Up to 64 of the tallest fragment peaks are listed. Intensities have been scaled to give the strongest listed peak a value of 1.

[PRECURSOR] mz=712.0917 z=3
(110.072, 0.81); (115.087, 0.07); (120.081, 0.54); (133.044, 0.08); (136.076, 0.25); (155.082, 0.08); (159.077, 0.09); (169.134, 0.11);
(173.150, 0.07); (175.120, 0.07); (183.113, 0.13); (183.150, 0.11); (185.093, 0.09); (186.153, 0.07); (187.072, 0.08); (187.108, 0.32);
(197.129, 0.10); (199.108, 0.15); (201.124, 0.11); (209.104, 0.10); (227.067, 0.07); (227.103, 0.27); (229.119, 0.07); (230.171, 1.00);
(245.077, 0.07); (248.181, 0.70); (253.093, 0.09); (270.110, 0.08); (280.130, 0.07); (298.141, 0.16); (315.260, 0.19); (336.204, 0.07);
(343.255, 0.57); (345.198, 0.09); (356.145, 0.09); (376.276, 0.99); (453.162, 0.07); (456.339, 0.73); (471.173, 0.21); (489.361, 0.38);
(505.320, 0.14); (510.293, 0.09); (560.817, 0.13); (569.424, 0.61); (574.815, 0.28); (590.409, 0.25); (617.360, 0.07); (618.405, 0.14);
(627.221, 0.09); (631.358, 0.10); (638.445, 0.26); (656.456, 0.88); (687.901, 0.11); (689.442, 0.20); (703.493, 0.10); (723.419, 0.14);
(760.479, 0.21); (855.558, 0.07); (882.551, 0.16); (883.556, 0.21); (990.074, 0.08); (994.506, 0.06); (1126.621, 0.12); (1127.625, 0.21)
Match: [TMT6plex]-N[Deamidated]STK[TMT6plex]EEILAALEK[TMT6plex]
Certainty: near certain
Modifications: a TMT 6/10/11-plex tag on the N-terminus, deamidation on N1, a TMT 6/10/11-plex tag on K4 and a TMT 6/10/11-plex tag on K13
Elemental formula: C86[13C]12H167N18[15N]3O30
Precursor mass error: +1.5 ppm
Species: Mus musculus
Peak assignments: y1 at 376.276, y2 at 505.320, y3 at 618.405, y4 at 689.442, y5 at 760.479, b1 at 345.198, b5++ at 510.293, b6++ at 574.815, b7++ at 631.358, b8++ at 687.901, b9++ at 723.419, y6-H2O at 855.558, intact tag at 230.171

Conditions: The biological source of the sample is Mus musculus. The sample: strain: C57BL/6J; material: pancreatic islets.